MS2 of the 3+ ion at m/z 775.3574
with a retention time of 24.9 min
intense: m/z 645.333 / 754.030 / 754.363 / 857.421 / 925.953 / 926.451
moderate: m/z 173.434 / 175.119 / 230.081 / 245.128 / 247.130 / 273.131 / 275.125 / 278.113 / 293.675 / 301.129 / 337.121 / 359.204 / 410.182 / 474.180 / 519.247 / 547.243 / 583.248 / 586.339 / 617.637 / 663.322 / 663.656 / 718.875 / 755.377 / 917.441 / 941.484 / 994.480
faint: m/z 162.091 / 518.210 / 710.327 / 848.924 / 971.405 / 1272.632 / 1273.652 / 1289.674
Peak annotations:
- 857.421: y15^2
- 926.451: y16^2 13C
- 925.953: y16^2
- 645.333: y12^2
- 994.480: y17^2
- 337.121: b2
- 755.377: y7-NH3
- 617.637: y16^3
- 718.875: y13^2
- 663.656: y17^3 13C
- 293.675: y5^2
- 359.204: y3
- 663.322: y17^3
- 245.128: y2-NH3
- 275.125: internal HH
- 474.180: b3
- 941.484: y9-NH3
- 247.130: internal HH-CO
- 301.129: internal HY
- 917.441: y16-NH3^2
- 175.119: y1
- 586.339: y5
- 278.113: internal YN
- 1289.674: y12
- 1272.632: y12-NH3
- 518.210: b7^2
Candidate: [+42.0106]-YMHHYNFPAYSVGEARPSR - 0.35

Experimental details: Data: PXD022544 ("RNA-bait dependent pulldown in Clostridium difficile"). The sample analysed here came from Clostridioides difficile 630. Experimental condition: strain: 630; material: cell lysate; extract: RNA-bait pull-down eluate (streptavidin beads). The protease used was trypsin. MS/MS on Orbitrap Fusion, fragmentation by HCD.